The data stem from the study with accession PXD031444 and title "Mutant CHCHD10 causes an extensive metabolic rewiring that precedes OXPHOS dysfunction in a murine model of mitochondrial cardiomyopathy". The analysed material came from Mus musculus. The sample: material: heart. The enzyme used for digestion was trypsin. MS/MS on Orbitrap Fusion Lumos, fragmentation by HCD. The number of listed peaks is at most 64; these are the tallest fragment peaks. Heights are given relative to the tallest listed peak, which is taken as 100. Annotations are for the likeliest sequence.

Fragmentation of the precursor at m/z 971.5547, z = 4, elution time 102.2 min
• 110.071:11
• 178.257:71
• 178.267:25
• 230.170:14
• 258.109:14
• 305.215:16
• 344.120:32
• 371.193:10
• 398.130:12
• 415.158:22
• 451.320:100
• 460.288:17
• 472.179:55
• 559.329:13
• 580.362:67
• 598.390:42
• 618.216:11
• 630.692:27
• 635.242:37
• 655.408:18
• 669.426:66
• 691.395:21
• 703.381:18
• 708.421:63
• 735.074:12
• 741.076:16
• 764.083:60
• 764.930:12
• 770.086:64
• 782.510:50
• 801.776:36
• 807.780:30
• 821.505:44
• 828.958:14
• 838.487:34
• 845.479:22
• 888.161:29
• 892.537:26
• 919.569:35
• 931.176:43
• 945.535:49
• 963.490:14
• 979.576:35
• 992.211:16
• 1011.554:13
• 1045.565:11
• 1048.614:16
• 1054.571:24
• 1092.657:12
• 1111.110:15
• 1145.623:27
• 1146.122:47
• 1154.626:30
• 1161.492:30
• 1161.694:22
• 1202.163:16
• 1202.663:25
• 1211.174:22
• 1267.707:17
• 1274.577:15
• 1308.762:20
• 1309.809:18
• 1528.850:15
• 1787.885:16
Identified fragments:
int. QE: 258.109
tag ion: 305.215
int. LQE: 371.193
y1: 451.320
b10(3+): 559.329
y2: 580.362
b12(3+): 630.692
b6(2+): 655.408
y3-17: 691.395
b14(3+): 703.381
y3: 708.421
b15(3+): 741.076
b16(3+): 770.086
b17(3+): 807.780
y4: 821.505
b10(2+): 838.487
b18(3+): 845.479
b19(3+): 888.161
y5: 892.537
b20(3+): 931.176
b12(2+): 945.535
y6: 979.576
b14-18(2+): 1045.565
b14(2+): 1054.571
y7: 1092.657
b15(2+): 1111.110
b16-18(2+): 1145.623
b16-17(2+): 1146.122
b16(2+): 1154.626
b17-18(2+): 1202.163
b17-17(2+): 1202.663
b17(2+): 1211.174
b18(2+): 1267.707
b6: 1309.809
Match: [TMTpro]-RLESSK[TMTpro]PPGDVDMSLSLLQEISALQEK[TMTpro], very likely
Monoisotopic mass: 3882.1594 Da
Explained intensity: 56%
Order taken from the database: R1-K6, P7-D10, V11-D12, M13-S14